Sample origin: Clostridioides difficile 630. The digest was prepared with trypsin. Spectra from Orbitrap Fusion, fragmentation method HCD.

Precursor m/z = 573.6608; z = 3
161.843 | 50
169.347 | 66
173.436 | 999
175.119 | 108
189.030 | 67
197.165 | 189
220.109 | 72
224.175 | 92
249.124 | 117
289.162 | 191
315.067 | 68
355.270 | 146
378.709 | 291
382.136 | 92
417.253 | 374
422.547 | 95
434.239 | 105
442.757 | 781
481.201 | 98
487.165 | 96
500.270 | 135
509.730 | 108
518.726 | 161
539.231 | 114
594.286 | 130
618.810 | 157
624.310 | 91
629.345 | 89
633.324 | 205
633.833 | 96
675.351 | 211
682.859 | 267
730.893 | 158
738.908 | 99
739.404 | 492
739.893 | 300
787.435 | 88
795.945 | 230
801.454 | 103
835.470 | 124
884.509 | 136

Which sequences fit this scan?
1) KLIVHEN(deam)VRPDNRK [0.99]

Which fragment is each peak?
224.18 [b2-H2O+], 355.27 [b3+], 382.14 [internal-HEN(deam)], 417.25 [y3+], 434.24 [y7-NH3++], 442.76 [y7++], 500.27 [y8++], 624.31 [y10-H2O++], 629.35 [y5+], 633.32 [y10++], 682.86 [y11++], 730.89 [y12-NH3++], 739.40 [y12++], 787.44 [y13-NH3++], 795.95 [y13++], 835.47 [b7+], 884.51 [y7+]